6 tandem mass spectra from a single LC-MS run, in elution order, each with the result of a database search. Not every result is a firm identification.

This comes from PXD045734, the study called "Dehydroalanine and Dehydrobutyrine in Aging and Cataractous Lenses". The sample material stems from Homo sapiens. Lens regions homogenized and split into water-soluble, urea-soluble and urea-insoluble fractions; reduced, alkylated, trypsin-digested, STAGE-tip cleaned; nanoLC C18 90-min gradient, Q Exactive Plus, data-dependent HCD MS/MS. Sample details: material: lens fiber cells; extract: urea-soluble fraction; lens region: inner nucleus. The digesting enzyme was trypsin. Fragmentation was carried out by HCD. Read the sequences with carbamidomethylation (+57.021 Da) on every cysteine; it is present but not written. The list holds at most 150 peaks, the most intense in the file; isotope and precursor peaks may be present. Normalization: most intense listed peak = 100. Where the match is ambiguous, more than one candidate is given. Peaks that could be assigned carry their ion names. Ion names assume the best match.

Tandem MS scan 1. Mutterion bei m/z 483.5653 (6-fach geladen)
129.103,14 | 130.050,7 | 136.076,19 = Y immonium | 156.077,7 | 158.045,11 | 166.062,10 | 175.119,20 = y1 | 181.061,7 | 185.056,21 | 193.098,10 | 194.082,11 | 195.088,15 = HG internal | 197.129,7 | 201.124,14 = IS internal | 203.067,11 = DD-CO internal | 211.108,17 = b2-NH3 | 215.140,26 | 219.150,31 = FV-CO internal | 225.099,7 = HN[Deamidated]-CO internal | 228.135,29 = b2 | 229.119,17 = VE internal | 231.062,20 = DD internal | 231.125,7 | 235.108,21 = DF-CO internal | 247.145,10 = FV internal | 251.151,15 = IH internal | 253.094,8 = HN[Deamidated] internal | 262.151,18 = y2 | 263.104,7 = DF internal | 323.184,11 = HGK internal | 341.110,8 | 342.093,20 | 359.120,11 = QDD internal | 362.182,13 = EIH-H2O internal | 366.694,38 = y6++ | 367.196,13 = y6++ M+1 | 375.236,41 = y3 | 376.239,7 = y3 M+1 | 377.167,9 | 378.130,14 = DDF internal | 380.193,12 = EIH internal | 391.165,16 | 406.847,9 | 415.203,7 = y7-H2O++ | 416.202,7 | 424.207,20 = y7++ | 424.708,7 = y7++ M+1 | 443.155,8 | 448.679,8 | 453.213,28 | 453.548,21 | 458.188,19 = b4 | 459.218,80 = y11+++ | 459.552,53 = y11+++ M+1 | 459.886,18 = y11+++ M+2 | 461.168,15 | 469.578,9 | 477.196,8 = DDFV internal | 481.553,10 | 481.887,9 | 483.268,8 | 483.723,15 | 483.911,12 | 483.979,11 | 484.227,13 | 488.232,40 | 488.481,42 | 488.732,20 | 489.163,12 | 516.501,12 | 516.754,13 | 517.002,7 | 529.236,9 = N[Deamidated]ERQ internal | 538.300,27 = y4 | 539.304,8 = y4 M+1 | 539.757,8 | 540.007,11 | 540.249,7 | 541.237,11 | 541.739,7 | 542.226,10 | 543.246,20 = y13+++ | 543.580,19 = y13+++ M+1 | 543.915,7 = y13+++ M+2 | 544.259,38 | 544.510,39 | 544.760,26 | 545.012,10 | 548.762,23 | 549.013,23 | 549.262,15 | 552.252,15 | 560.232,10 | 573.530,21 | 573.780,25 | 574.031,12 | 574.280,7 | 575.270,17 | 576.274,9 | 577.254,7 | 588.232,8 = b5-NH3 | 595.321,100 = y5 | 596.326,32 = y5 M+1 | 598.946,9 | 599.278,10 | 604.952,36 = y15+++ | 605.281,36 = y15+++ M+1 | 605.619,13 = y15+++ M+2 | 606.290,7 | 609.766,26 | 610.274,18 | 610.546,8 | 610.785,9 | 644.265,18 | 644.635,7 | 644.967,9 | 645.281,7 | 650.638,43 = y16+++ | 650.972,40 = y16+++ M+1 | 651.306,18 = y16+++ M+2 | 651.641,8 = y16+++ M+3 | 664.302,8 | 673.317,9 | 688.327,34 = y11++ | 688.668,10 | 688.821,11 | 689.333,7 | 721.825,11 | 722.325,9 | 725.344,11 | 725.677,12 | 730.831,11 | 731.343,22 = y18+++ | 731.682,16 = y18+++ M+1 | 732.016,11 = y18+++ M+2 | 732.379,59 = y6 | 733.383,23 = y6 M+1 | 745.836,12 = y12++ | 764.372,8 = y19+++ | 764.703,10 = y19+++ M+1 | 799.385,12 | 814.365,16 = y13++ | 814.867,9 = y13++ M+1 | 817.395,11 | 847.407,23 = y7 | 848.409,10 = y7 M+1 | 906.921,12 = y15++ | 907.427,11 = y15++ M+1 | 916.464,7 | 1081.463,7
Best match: VQDDFVEIHGKHN[Deamidated]ERQDDHGYISR picked at isotope +1 (90%)
Formula: C123H183N39O43
Bonds covered: 16 of 23
Species: Homo sapiens

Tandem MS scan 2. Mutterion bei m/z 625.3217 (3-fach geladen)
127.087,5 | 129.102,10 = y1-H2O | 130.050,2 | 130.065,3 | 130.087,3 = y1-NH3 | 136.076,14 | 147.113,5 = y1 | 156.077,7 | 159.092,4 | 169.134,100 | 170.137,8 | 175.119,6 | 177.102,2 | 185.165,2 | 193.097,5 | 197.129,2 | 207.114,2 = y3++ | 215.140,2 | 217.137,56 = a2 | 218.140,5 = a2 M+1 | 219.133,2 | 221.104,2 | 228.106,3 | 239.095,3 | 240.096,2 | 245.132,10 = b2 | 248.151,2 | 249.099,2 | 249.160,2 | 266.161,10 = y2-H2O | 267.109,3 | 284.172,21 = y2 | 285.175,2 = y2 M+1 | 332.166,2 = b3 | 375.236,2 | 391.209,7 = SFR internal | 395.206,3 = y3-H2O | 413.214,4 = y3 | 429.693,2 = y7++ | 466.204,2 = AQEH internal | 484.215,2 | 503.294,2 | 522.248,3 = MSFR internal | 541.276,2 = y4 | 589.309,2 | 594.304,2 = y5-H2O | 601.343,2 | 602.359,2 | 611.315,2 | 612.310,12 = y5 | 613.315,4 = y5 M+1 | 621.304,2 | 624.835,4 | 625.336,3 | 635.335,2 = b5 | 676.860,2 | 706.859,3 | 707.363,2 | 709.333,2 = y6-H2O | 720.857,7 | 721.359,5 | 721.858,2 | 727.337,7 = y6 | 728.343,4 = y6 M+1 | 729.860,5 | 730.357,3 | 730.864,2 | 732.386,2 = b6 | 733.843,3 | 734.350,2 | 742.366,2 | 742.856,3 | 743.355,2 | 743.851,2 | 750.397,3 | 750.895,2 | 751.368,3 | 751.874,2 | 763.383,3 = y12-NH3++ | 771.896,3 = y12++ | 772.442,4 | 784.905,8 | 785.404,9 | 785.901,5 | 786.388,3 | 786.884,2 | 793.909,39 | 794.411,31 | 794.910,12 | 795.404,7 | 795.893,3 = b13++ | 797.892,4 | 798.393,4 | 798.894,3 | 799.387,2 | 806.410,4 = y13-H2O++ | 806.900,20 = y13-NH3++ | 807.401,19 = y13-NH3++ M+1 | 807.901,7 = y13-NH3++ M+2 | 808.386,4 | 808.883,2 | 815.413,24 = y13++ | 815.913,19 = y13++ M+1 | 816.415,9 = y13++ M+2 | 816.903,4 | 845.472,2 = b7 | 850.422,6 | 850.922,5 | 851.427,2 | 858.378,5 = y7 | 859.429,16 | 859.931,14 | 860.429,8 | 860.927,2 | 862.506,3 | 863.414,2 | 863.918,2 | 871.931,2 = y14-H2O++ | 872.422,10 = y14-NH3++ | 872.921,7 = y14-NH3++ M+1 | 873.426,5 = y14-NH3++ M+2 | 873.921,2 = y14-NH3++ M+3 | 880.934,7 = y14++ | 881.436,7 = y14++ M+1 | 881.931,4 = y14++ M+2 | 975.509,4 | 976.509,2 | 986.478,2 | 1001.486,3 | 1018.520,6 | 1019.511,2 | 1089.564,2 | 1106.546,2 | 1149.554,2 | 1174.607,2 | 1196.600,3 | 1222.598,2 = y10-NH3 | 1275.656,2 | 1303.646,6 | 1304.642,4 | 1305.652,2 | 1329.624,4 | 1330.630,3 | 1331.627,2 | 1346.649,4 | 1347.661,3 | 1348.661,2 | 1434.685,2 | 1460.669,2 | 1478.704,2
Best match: LMSFRPIK[Carbamyl]MDAQEHK (90%)
Formula: C81H132N24O23S2
Bonds covered: 13 of 14
Species: Homo sapiens

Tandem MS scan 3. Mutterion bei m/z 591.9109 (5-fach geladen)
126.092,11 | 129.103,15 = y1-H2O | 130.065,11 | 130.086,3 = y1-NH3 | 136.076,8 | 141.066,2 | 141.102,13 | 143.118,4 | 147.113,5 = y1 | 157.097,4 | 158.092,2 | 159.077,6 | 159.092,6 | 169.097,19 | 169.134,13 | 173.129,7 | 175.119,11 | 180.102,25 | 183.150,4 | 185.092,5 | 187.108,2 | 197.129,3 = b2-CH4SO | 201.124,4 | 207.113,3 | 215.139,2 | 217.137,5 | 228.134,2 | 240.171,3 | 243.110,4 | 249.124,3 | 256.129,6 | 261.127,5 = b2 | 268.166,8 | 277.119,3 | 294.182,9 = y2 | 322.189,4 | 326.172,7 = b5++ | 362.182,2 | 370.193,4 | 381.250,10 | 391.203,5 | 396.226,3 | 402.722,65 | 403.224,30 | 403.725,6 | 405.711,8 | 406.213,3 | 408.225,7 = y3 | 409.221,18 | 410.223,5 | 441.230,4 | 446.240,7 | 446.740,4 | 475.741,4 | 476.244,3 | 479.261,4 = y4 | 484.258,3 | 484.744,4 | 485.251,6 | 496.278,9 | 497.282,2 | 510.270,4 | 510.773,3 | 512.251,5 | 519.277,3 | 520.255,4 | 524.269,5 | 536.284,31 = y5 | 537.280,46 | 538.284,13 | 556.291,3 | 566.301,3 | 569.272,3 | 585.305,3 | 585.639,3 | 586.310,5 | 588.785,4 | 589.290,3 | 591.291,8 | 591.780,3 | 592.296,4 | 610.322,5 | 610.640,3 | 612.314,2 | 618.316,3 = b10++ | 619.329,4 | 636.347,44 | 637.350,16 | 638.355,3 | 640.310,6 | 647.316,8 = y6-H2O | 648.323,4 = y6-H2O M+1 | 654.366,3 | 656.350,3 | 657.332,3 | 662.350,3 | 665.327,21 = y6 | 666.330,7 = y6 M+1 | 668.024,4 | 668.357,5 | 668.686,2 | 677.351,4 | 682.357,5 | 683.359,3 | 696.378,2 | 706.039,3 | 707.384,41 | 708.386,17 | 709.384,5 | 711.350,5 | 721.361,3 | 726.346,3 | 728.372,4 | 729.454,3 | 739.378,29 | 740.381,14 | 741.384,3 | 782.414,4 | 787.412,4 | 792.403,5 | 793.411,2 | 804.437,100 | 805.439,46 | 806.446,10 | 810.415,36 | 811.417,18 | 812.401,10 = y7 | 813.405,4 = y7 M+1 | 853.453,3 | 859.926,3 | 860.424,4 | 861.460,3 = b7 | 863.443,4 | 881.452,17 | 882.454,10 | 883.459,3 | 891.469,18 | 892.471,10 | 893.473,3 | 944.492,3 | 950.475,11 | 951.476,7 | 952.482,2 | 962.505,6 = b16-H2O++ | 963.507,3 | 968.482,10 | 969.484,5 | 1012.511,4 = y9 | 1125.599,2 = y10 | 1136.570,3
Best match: LM[Oxidation]SFRPIKMDAQEHKISLFEGANFK picked at isotope +2 (85%)
Formula: C133H209N35O37S2
Bonds covered: 13 of 24
Species: Homo sapiens

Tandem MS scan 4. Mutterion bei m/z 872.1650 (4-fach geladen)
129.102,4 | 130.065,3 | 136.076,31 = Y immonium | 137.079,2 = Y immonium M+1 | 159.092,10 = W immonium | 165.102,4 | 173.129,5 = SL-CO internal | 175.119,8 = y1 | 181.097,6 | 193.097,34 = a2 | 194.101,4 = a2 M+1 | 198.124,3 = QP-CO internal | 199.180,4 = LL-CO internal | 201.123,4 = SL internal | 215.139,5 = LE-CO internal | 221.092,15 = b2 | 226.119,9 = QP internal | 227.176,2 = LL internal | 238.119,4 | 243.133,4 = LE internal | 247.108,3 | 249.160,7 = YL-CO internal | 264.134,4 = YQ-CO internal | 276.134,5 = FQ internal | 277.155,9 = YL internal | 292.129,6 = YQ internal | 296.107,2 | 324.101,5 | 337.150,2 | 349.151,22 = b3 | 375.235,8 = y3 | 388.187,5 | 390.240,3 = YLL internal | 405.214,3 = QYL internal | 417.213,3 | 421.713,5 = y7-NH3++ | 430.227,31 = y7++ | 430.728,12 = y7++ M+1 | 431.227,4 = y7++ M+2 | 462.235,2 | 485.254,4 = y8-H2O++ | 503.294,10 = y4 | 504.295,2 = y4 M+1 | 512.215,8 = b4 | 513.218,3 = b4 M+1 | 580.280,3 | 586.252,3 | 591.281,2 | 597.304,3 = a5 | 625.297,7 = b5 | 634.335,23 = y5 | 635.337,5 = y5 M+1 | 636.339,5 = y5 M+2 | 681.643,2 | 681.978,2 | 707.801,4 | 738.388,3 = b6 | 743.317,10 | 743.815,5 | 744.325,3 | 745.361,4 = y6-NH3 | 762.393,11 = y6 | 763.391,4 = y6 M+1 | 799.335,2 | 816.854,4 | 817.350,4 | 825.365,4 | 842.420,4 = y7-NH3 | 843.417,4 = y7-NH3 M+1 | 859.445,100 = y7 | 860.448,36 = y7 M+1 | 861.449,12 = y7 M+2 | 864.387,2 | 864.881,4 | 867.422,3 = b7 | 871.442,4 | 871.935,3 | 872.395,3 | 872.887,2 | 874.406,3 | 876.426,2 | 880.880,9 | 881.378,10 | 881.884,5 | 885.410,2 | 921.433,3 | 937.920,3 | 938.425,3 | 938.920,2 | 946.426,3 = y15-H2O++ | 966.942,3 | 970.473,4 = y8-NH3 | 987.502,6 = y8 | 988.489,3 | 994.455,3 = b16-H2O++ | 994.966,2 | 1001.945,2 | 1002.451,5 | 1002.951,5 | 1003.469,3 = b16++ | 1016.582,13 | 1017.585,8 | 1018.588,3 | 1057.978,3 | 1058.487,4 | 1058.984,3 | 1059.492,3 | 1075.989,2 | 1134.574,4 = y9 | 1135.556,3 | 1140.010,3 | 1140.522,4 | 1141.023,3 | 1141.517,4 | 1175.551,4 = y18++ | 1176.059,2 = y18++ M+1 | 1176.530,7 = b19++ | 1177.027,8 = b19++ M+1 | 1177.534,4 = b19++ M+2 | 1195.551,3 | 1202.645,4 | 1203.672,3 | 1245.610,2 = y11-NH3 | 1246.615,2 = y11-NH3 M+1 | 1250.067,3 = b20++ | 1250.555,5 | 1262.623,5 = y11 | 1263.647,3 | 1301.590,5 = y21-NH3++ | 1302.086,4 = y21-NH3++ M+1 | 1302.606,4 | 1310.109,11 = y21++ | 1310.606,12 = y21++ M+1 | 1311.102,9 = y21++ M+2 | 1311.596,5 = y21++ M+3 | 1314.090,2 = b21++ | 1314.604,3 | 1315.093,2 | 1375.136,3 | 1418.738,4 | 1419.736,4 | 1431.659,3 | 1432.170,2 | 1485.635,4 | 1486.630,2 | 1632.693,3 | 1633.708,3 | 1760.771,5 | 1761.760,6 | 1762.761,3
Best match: GYQYLLEPGDFRHWNEW[Dioxidation]GAFQPQMQSLR (75%); else GYQYLLEPGDFRHW[Dioxidation]NEWGAFQPQMQSLR (10%)
Localization is not certain.
Species: Homo sapiens

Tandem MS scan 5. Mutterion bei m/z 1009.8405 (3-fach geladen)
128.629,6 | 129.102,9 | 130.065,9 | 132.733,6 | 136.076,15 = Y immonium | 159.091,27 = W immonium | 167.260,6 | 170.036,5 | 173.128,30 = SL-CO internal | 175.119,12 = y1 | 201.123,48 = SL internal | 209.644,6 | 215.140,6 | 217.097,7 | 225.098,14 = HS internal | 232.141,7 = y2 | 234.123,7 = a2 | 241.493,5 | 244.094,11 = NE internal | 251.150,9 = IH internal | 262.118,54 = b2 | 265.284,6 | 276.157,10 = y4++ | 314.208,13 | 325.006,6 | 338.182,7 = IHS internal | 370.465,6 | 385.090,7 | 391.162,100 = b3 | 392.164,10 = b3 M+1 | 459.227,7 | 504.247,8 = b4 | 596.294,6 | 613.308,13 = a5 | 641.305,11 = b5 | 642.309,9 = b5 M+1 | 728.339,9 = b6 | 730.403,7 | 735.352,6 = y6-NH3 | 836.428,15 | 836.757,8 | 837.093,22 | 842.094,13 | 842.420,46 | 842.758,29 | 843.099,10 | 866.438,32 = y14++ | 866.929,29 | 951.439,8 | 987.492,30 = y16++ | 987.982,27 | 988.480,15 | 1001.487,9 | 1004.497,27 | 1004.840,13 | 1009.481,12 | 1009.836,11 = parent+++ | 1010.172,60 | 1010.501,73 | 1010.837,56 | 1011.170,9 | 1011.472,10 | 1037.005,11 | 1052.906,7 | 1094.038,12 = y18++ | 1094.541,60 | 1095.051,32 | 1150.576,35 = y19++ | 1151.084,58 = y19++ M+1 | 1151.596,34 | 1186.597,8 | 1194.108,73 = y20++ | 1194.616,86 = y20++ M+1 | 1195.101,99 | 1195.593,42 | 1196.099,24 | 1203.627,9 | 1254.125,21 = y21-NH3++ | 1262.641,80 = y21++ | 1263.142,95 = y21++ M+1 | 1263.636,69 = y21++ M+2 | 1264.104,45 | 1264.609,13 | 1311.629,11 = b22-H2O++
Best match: FNEIHSLNVLEGSW[Dioxidation]VLYELSNYRGR (75%)

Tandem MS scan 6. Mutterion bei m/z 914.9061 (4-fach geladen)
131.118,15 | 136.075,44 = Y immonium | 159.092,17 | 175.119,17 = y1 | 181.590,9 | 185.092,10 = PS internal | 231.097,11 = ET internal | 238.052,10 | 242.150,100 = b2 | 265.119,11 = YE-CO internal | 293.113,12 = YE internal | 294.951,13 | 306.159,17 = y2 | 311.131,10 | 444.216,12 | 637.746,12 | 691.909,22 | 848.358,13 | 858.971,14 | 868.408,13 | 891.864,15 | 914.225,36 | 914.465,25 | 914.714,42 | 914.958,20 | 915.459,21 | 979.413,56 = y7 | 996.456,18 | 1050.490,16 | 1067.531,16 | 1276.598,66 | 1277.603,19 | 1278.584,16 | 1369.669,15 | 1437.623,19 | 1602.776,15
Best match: IQIFEKGDFSGQMYETTEDCPSIMEQ[Deamidated]FHMR picked at isotope +1 (55%)